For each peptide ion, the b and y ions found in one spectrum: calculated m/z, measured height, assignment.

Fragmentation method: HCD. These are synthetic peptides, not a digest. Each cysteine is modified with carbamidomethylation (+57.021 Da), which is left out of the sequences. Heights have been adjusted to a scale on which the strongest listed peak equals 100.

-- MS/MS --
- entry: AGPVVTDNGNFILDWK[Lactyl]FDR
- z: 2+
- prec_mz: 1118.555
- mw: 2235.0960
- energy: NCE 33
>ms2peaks
175.119 ... 60 = y1
226.119 ... 36 = b3
290.146 ... 14 = y2
325.187 ... 45 = b4
424.255 ... 17 = b5
437.214 ... 20 = y3
637.330 ... 29 = y4
823.410 ... 100 = y5
938.437 ... 48 = y6
1051.521 ... 54 = y7
1072.506 ... 7 = b11
1164.605 ... 34 = y8
1311.673 ... 25 = y9
1425.716 ... 14 = y10
1482.738 ... 35 = y11
1596.781 ... 35 = y12
1711.807 ... 27 = y13
1812.855 ... 63 = y14
1911.924 ... 16 = y15

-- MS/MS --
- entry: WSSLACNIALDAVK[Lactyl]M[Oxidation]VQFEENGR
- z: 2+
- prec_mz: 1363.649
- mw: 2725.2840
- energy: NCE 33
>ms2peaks
175.119 ... 74 = y1
232.140 ... 39 = y2
274.119 ... 28 = b2
346.183 ... 68 = y3
361.151 ... 42 = b3
474.235 ... 16 = b4
475.226 ... 100 = y4
545.272 ... 31 = b5
604.269 ... 74 = y5
751.337 ... 100 = y6
879.396 ... 95 = y7
978.464 ... 66 = y8
1125.499 ... 31 = y9
1127.036 ... 14 = y19^2+
1325.615 ... 56 = y10
1424.684 ... 18 = y11
1495.721 ... 20 = y12
1610.748 ... 21 = y13
1794.869 ... 30 = y15

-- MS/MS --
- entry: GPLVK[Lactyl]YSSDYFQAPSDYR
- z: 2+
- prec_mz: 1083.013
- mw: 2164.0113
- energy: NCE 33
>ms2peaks
155.081 ... 43 = b2
175.119 ... 30 = y1
268.166 ... 58 = b3
338.182 ... 100 = y2
367.234 ... 13 = b4
567.350 ... 12 = b5
637.294 ... 49 = y5
665.322 ... 4 = b11^2+
708.331 ... 30 = y6
730.413 ... 7 = b6
836.390 ... 14 = y7
983.458 ... 16 = y8
1019.504 ... 6 = b9
1146.521 ... 30 = y9
1261.548 ... 11 = y10
1348.580 ... 21 = y11
1435.612 ... 54 = y12
1598.676 ... 50 = y13
1798.792 ... 28 = y14

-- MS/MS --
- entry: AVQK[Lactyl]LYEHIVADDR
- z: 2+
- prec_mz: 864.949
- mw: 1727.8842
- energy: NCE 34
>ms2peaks
171.113 ... 23 = b2
175.119 ... 97 = y1
290.146 ... 72 = y2
299.171 ... 26 = b3
405.173 ... 10 = y3
476.210 ... 21 = y4
499.287 ... 33 = b4
575.278 ... 28 = y5
612.372 ... 14 = b5
615.809 ... 5 = y10^2+
688.362 ... 25 = y6
715.867 ... 7 = y11^2+
775.435 ... 4 = b6
779.897 ... 8 = y12^2+
825.421 ... 46 = y7
829.431 ... 6 = y13^2+
954.464 ... 38 = y8
1041.536 ... 17 = b8
1117.527 ... 100 = y9
1154.620 ... 10 = b9
1230.611 ... 73 = y10
1253.689 ... 7 = b10
1430.727 ... 36 = y11
1439.753 ... 9 = b12
1558.786 ... 9 = y12

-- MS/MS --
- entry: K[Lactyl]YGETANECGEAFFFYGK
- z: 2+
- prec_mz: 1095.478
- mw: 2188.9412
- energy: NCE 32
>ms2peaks
147.113 ... 34 = y1
204.134 ... 81 = y2
364.187 ... 87 = b2
367.198 ... 89 = y3
421.208 ... 38 = b3
514.266 ... 100 = y4
550.251 ... 41 = b4
651.298 ... 4 = b5
661.334 ... 36 = y5
677.792 ... 2 = y11^2+
722.336 ... 11 = b6
734.814 ... 7 = y12^2+
808.403 ... 40 = y6
820.856 ... 6 = y14^2+
836.378 ... 3 = b7
879.440 ... 23 = y7
965.421 ... 17 = b8
993.914 ... 17 = b16^2+
1008.483 ... 10 = y8
1065.504 ... 18 = y9
1382.553 ... 2 = b12

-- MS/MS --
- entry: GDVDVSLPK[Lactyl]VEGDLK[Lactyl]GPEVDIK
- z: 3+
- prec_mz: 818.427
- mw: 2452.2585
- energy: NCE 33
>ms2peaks
147.113 ... 54 = y1
260.197 ... 42 = y2
375.224 ... 28 = y3
387.151 ... 21 = b4
700.388 ... 29 = y6
757.409 ... 100 = y7
884.472 ... 52 = y15^2+
957.525 ... 37 = y8

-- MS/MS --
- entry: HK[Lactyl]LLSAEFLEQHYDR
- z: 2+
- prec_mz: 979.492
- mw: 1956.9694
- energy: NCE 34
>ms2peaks
175.119 ... 44 = y1
338.182 ... 100 = b2
451.266 ... 25 = b3
453.209 ... 6 = y3
590.268 ... 8 = y4
718.327 ... 13 = y5
960.453 ... 9 = y7
1107.522 ... 10 = y8
1307.601 ... 16 = y10
1394.634 ... 36 = y11
1507.718 ... 34 = y12
1620.802 ... 39 = y13
1820.918 ... 8 = y14

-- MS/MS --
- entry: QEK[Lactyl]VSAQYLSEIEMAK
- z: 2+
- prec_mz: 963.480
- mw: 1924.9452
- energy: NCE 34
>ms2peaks
147.113 ... 46 = y1
218.150 ... 29 = y2
258.108 ... 42 = b2
349.190 ... 52 = y3
458.225 ... 100 = b3
478.233 ... 34 = y4
591.317 ... 35 = y5
807.392 ... 58 = y7
920.476 ... 46 = y8
1083.539 ... 18 = y9
1211.598 ... 31 = y10
1369.667 ... 50 = y12
1468.735 ... 35 = y13

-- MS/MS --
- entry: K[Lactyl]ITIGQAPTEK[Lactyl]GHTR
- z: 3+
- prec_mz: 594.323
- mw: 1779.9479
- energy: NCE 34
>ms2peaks
175.119 ... 7 = y1
207.116 ... 1 = y3^2+
235.627 ... 1 = y4^2+
276.167 ... 6 = y2
293.184 ... 1 = b5^2+
314.207 ... 15 = b2
335.685 ... 2 = y5^2+
357.213 ... 1 = b6^2+
392.732 ... 1 = b7^2+
413.226 ... 4 = y3
415.255 ... 18 = b3
450.730 ... 2 = y7^2+
470.247 ... 19 = y4
499.257 ... 39 = y8^2+
528.339 ... 4 = b4
534.775 ... 12 = y9^2+
585.361 ... 2 = b5
598.805 ... 1 = y10^2+
627.315 ... 11 = y11^2+
670.363 ... 16 = y5
683.857 ... 3 = y12^2+
684.872 ... 1 = b12^2+
713.419 ... 3 = b6
734.381 ... 6 = y13^2+
784.456 ... 3 = b7
790.923 ... 1 = y14^2+
799.406 ... 14 = y6
900.453 ... 18 = y7
997.506 ... 100 = y8
1068.543 ... 26 = y9
1196.602 ... 2 = y10
1253.623 ... 17 = y11
1366.707 ... 1 = y12

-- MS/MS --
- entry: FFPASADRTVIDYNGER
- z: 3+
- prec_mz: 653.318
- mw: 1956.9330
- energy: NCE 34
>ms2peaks
175.119 ... 32 = y1
181.095 ... 6 = y3^2+
238.117 ... 3 = y4^2+
295.144 ... 8 = b2
611.812 ... 14 = y10^2+
638.289 ... 28 = y5
669.326 ... 4 = y11^2+
704.844 ... 4 = y12^2+
748.360 ... 54 = y13^2+
753.316 ... 9 = y6
783.879 ... 57 = y14^2+
832.405 ... 100 = y15^2+
866.400 ... 6 = y7
965.469 ... 5 = y8
1066.516 ... 7 = y9

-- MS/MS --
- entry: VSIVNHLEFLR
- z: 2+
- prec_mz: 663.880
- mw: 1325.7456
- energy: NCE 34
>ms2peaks
175.119 ... 32 = y1
187.108 ... 19 = b2
288.203 ... 8 = y2
300.192 ... 18 = b3
399.260 ... 3 = b4
407.732 ... 20 = y6^2+
435.271 ... 19 = y3
464.754 ... 18 = y7^2+
514.288 ... 20 = y8^2+
564.314 ... 30 = y4
570.830 ... 13 = y9^2+
614.346 ... 25 = y10^2+
650.362 ... 6 = b6
677.398 ... 53 = y5
763.446 ... 4 = b7
814.457 ... 51 = y6
892.489 ... 3 = b8
928.500 ... 100 = y7
1027.568 ... 63 = y8
1039.557 ... 5 = b9
1140.652 ... 14 = y9
1227.684 ... 11 = y10

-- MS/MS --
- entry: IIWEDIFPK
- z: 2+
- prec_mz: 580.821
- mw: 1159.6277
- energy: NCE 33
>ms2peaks
147.113 ... 18 = y1
227.175 ... 25 = b2
244.166 ... 63 = y2
391.234 ... 36 = y3
413.255 ... 5 = b3
467.737 ... 2 = y7^2+
504.318 ... 15 = y4
619.345 ... 20 = y5
748.388 ... 26 = y6
934.467 ... 100 = y7
1047.551 ... 15 = y8